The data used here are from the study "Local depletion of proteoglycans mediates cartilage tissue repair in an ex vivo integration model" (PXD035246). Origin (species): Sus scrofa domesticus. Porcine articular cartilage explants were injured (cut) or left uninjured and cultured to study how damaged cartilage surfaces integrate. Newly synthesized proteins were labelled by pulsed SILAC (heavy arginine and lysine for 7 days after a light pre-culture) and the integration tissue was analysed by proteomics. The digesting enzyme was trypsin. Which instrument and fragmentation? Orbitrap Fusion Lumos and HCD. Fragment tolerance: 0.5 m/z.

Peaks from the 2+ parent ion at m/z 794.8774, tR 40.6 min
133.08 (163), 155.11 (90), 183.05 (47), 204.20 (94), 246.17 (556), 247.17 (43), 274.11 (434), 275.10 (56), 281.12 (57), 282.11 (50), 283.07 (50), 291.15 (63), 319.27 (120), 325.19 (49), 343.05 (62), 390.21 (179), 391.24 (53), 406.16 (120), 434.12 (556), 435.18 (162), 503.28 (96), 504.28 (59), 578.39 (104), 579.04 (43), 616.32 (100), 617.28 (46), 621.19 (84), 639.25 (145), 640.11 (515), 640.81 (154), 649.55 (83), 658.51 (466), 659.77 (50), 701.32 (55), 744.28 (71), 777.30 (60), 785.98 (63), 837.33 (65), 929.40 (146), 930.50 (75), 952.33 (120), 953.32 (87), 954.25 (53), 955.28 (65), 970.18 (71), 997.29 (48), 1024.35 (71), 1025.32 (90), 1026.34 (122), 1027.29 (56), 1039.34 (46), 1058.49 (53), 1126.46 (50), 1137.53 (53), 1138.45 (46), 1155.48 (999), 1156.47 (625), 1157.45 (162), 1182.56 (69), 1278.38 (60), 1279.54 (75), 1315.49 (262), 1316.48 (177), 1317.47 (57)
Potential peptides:
* C(cam)LC(cam)PEGQQLLADGK (confidence 0.99)
Elemental formula: C65H109N19O23S2 | Share of listed intensity explained: 66% | Backbone bonds with an ion: 9 of 13 | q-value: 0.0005 | Residues the ladder does not order: C1-L2, P4-E5, G6-Q7, G13-K14
Peak assignments:
133.08 163 a_1
155.11 90 ?
183.05 47 ?
204.20 94 y_2
246.17 556 a_2
247.17 43 ?
274.11 434 b_2
275.10 56 ?
281.12 57 ?
282.11 50 ?
283.07 50 ?
291.15 63 ?
319.27 120 y_3
325.19 49 ?
343.05 62 ?
390.21 179 y_4
391.24 53 y_4+i
406.16 120 a_3
434.12 556 b_3
435.18 162 b_3+i
503.28 96 y_5
504.28 59 ?
578.39 104 y_11^2
579.04 43 ?
616.32 100 y_6
617.28 46 y_6+i
621.19 84 ?
639.25 145 ?
640.11 515 ?
640.81 154 ?
649.55 83 y_12-H2O^2
658.51 466 y_12^2
659.77 50 ?
701.32 55 ?
744.28 71 y_7
777.30 60 ?
785.98 63 precursor-H2O^2
837.33 65 ?
929.40 146 y_9
930.50 75 y_9+i
952.33 120 ?
953.32 87 ?
954.25 53 ?
955.28 65 b_8-H2O
970.18 71 ?
997.29 48 ?
1024.35 71 ?
1025.32 90 ?
1026.34 122 ?
1027.29 56 ?
1039.34 46 ?
1058.49 53 ?
1126.46 50 ?
1137.53 53 y_11-H2O
1138.45 46 y_11-H2O+i
1155.48 999 y_11
1156.47 625 y_11+i
1157.45 162 ?
1182.56 69 b_10-NH3
1278.38 60 ?
1279.54 75 ?
1315.49 262 y_12
1316.48 177 y_12+i
1317.47 57 ?